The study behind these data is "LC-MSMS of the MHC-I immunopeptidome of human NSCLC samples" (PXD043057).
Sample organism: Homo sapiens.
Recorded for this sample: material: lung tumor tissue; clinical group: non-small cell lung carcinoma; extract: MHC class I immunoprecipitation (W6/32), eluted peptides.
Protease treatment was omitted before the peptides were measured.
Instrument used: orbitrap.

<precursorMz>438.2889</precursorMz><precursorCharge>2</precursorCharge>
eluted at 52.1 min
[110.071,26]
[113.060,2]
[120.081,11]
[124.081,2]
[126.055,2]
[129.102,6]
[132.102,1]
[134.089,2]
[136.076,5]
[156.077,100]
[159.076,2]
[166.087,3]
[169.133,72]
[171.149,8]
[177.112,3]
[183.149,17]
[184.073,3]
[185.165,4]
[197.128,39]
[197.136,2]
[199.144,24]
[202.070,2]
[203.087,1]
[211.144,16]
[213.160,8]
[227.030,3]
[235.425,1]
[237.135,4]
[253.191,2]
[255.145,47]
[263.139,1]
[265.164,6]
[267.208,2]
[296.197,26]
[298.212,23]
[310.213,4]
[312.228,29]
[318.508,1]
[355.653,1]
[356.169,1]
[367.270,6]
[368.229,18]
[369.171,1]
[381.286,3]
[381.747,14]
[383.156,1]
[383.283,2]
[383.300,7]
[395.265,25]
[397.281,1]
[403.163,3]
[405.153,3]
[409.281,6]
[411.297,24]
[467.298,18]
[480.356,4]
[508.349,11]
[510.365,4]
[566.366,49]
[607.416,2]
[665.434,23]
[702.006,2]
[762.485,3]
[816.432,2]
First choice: LPVVVIVH (99%)
Modifications: none; Calculated mass: 874.5640 Da; Bond coverage: 7 of 7; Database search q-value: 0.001; Observed mass: 874.563 Da; Order not fixed by the main ion series: none
Annotated peaks:
156.077  y1+
169.133  internal PV-CO
566.366  y5+
255.145  y2+
197.128  internal PV
312.228  internal VVI
110.071  immonium H
296.197  internal PVV
395.265  internal PVVV
411.297  internal VVVI
199.144  internal VV
665.434  y6+
298.212  internal VVV
368.229  y3+
467.298  y4+
183.149  a2+
211.144  b2+
381.747  y7++
508.349  b5+
213.160  internal VI
171.149  internal VV-CO
409.281  b4+
237.135  y2-H2O+
310.213  b3+
480.356  a5+
185.165  internal VI-CO
762.485  y7+
381.286  a4+
607.416  internal PVVVIV